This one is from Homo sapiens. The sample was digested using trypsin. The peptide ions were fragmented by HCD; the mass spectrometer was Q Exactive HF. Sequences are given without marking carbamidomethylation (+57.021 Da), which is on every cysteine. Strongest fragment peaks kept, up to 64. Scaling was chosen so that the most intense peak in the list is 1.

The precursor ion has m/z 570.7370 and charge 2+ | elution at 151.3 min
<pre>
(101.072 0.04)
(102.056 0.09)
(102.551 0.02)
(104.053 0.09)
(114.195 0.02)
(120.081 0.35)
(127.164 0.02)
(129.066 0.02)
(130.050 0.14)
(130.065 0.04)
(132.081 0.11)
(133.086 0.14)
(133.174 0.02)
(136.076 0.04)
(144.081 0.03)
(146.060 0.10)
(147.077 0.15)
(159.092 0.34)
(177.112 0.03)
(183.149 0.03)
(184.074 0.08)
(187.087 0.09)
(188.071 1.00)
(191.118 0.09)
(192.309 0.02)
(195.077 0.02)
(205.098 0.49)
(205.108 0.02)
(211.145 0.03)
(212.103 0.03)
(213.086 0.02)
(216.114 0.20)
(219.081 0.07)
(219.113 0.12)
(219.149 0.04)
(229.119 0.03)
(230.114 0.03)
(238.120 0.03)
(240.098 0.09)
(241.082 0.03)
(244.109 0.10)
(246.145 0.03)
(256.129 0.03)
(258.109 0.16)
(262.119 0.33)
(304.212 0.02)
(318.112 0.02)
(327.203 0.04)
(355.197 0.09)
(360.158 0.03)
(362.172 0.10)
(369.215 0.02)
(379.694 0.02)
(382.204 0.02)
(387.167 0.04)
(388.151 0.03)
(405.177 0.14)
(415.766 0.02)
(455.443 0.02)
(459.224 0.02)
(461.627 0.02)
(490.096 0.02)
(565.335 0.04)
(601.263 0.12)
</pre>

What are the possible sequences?
QEFVDMEGW
Estimated probability: 95%
Could also be: none found

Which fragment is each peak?
y1	205.098
y2	262.119
b2	258.109
b3	405.177
y1-H2O	187.087
y2-H2O	244.109
b2-H2O	240.098
b2-NH3	241.082
b3-H2O	387.167
b3-NH3	388.151
b5-H2O	601.263
a1	101.072
a2	230.114
internal MEG	318.112
internal FVD	362.172
imm E	102.056
imm M	104.053
imm F	120.081
imm W	159.092

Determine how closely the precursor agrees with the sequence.
m/z (calc) = 570.7370; error = +0.1 ppm.